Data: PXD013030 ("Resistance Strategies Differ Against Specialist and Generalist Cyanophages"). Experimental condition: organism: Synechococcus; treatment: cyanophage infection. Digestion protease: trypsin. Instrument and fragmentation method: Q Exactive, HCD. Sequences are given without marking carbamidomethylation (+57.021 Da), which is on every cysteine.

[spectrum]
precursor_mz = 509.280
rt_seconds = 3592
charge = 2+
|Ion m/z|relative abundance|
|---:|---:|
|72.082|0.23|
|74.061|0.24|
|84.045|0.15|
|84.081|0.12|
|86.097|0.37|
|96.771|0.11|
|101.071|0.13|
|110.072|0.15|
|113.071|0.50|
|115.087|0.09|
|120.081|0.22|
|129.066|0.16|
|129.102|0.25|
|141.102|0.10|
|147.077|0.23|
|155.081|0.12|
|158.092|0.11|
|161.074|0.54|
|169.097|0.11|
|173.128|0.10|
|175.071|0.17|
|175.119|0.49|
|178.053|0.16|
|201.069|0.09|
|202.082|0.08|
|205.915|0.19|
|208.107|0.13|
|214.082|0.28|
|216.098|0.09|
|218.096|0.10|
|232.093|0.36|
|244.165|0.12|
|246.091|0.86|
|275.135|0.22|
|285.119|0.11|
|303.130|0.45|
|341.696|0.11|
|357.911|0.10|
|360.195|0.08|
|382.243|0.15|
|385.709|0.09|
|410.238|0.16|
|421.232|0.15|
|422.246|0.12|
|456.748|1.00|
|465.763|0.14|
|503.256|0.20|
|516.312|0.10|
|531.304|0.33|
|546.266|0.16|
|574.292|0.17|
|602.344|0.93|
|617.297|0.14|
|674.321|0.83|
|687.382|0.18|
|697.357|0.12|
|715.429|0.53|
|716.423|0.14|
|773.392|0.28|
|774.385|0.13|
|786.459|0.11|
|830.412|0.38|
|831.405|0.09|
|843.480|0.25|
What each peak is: y2 +PK (244.165), y4 +MR (531.304), y5 +A (602.344), y6 +I (715.429), y7 +A (786.459), y8 +G (843.480), y8²⁺ (422.246), y9²⁺ +S (465.763), b2 +SS (175.071), b3 +G (232.093), b4 +A (303.130), b8 (774.385), y1-H2O (129.102), b3-H2O (214.082), b4-H2O (285.119), a2 (147.077), a4 (275.135), int(SGA) (216.098), imm(K-NH3) (84.081), imm(L/I) (86.097)
Ranking:
1. SSGAIAMRPK (secure, 99%)
Mods: none
Formula: C42H76N14O13S
Theoretical neutral mass: 1016.5437 Da
Share of listed intensity explained: 35%
Measured neutral mass: 1016.545 Da
Cleavage: one end was not made by the enzyme
Stretches of unproven order: M7-R8, P9-K10